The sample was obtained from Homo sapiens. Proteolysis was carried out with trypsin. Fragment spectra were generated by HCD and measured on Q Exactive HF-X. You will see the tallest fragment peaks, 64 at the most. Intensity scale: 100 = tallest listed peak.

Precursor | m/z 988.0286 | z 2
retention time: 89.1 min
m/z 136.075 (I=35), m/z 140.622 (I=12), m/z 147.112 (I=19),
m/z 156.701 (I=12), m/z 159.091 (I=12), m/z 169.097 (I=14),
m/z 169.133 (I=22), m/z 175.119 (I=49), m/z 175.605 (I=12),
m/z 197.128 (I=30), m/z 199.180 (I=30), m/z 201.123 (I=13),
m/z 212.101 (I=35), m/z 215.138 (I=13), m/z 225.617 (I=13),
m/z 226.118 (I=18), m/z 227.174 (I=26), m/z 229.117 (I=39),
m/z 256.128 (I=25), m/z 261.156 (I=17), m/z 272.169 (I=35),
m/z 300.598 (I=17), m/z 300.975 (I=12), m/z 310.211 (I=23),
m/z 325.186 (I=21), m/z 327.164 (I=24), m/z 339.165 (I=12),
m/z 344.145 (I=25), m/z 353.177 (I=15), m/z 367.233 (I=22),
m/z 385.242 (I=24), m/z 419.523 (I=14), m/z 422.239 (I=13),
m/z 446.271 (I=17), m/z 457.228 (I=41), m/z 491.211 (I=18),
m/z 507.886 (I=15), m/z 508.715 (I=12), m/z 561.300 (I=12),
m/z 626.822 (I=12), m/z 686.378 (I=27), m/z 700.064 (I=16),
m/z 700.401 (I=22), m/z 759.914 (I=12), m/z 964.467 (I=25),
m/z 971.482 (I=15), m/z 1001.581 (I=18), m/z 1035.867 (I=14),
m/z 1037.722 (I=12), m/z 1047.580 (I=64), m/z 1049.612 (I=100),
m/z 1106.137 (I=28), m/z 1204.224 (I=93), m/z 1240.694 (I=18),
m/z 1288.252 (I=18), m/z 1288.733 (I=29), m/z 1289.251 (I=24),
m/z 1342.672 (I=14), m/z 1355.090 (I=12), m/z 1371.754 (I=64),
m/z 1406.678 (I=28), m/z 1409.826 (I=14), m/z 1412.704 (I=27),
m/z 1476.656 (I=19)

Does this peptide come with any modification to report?
No, there is none to report.

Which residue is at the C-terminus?
Lysine (K)

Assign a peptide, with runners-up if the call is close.
LDLDFPNLPYLLDGKNK [secure, 99%]

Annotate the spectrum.
immonium Y 136.075, y1 147.112, a2 201.123, b2 229.117, y2 261.156, int PNL 325.186, int DLD 344.145, int PNLP 422.239, y4 446.271, b4 457.228, int DLDF 491.211, y5 561.300, y12^2 686.378, y13^2 759.914, y9 1047.580, y12 1371.754

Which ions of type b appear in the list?
b2 and b4.

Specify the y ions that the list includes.
y1, y2, y4, y5, y9, y12 and y13.